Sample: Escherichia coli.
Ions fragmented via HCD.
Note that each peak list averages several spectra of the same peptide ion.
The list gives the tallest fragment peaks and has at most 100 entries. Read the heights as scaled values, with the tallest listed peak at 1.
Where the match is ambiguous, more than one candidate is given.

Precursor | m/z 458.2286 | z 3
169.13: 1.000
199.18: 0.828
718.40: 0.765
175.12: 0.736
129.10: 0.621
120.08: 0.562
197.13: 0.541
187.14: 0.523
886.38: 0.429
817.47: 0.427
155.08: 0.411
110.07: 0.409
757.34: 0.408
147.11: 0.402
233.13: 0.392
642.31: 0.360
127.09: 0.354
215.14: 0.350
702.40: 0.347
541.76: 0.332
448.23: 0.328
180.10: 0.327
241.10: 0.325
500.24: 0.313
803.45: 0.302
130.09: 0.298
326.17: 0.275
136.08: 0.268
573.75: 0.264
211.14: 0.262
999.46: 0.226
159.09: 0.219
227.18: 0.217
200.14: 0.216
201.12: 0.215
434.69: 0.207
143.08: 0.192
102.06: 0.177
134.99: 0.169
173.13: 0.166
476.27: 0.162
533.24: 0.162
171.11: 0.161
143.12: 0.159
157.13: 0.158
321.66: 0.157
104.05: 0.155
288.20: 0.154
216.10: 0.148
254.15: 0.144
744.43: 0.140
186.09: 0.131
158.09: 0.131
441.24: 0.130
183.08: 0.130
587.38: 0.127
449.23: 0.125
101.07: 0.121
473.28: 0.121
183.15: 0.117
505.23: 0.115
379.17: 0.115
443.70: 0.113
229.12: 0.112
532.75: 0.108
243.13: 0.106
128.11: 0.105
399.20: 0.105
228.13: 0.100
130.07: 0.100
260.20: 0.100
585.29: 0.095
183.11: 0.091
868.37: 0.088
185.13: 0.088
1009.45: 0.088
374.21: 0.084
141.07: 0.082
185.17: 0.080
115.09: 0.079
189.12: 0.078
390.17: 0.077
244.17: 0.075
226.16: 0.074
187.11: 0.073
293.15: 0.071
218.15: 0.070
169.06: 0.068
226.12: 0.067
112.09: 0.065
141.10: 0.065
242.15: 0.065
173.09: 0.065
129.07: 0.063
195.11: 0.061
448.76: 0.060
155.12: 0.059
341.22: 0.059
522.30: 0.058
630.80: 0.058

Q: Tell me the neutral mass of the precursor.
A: The value is 1371.664 Da, the product of (m/z − 1.00728) and 3.

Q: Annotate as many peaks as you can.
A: 102.06 [E immonium], 104.05 [M immonium], 110.07 [H immonium], 112.09 [R-NH3 immonium], 158.09 [y1-NH3], 175.12 [y1], 199.18 [a2], 227.18 [b2], 288.20 [y2], 293.15 [y4^2], 321.66 [y5^2], 374.21 [b3], 379.17 [y6^2], 390.17 [internal M[+15.9949]LE], 434.69 [y7-H2O^2], 443.70 [y7^2], 448.23 [y3], 449.23 [y3 isotope], 500.24 [y8^2], 541.76 [y9-CH4SO^2], 573.75 [y9^2], 585.29 [y4], 642.31 [y5], 757.34 [y6], 868.37 [y7-H2O], 886.38 [y7], 999.46 [y8]

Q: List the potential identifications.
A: LLM[+15.9949]LEDGHC[+57.0215]LR [99%]

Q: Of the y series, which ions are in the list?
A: y1, y2, y3, y4, y5, y6, y7, y8 and y9.

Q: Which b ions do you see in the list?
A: b2 and b3.

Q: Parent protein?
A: DNA-binding transcriptional dual regulator OxyR (oxyR, P0ACQ4), residues 191 to 201.

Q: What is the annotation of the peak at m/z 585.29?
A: The signal at m/z 585.29 corresponds to y4, namely the last 4 residues (HCLR), charge 1+.